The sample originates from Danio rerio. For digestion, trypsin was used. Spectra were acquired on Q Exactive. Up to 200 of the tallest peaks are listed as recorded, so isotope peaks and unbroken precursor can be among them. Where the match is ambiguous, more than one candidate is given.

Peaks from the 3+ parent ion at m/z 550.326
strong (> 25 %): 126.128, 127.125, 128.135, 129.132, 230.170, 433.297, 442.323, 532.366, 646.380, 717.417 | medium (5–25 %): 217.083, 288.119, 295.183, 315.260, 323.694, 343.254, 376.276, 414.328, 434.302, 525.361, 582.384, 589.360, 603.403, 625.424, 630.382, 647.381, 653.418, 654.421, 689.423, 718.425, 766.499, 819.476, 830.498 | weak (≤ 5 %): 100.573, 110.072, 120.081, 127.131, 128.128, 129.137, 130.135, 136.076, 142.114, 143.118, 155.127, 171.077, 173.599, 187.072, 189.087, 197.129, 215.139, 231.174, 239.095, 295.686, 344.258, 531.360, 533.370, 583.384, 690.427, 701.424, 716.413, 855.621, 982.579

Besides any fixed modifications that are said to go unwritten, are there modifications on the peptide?
Yes, the peptide bears a TMT 6/10/11-plex tag on the N-terminus, oxidation on M3 and a TMT 6/10/11-plex tag on K12.

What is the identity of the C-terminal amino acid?
K (lysine).

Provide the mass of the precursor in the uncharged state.
1647.956 Da, which is the difference m/z − 1.00728 multiplied by 3.

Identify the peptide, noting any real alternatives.
(tmt)-IVM(ox)GAITDAVGK(tmt)
Confidence in the match: 99%

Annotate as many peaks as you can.
y1 = 376.276, y2 = 433.297, y3 = 532.366, y4 = 603.403, y6 = 819.476, b1 = 343.254, b2 = 442.323, b3 = 589.360, b4 = 646.380, b5 = 717.417, b6 = 830.498, b3-CH4SO = 525.361, b4-CH4SO = 582.384, b5-CH4SO = 653.418, b6-CH4SO = 766.499, b8-CH4SO = 982.579, a1 = 315.260, a2 = 414.328, a5 = 689.423, internal-DA = 187.072, internal-TD-CO = 189.087, internal-IT-H2O = 197.129, internal-IT = 215.139, internal-TD = 217.083, internal-TDA = 288.119, whole tag = 230.170, reporter ion = 126.128, reporter ion = 127.125, reporter ion = 127.131, reporter ion = 128.128, reporter ion = 128.135, reporter ion = 129.132, reporter ion = 129.137, reporter ion = 130.135, whole tag iso1 = 231.174, b1 iso1 = 344.258, y2 iso1 = 434.302, y3 iso1 = 533.370, b4-CH4SO iso1 = 583.384, b4 iso1 = 647.381, b5-CH4SO iso1 = 654.421, a5 iso1 = 690.427, b5 iso1 = 718.425

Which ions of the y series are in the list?
y1, y2, y3, y4 and y6.

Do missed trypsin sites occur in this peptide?
The peptide contains none.